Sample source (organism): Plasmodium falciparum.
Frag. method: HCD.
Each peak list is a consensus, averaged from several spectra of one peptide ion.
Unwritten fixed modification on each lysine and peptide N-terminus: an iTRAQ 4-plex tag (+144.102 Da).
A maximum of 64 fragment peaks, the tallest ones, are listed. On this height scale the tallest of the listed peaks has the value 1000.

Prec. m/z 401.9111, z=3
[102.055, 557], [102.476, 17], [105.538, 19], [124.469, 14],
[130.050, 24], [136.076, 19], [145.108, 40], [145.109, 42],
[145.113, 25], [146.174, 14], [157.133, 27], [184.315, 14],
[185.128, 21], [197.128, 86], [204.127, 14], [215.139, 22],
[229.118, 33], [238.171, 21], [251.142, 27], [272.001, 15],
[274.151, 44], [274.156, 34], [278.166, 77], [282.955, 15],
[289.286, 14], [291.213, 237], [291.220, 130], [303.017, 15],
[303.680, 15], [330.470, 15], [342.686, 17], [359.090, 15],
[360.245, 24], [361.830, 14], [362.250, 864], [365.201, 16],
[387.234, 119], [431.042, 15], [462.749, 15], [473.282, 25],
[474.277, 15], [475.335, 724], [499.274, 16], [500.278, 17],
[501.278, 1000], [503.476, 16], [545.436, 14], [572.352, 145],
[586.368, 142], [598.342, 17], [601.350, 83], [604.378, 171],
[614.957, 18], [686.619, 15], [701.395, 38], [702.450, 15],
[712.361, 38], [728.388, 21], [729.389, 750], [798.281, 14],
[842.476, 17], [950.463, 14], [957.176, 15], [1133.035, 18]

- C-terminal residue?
  The residue is lysine (K).

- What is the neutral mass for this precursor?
  It comes to 1202.711 Da, via (m/z − 1.00728) × 3.

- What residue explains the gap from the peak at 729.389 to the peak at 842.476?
  A gap of 113.087 fits leucine or isoleucine (L/I), residue mass 113.084.

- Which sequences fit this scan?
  {"EINVEIAK": 0.99}

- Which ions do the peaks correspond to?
  * 501.278 = b3
* 362.250 = y2
* 729.389 = b5
* 475.335 = y3
* 102.055 = Imm-E
* 291.213 = y1
* 604.378 = y4
* 586.368 = y4-H2O
* 387.234 = b2
* 274.151 = b1
* 145.109 = cleaved tag
* 712.361 = b5-NH3
* 701.395 = a5
* 229.118 = internal VE
* 157.133 = internal IA-CO
* 473.282 = a3
* 185.128 = internal IA
* 238.171 = y3++
* 842.476 = b6
* 474.277 = a3 isotope

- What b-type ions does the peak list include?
  b1, b2, b3, b5 and b6.

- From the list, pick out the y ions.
  y1, y2, y3 and y4.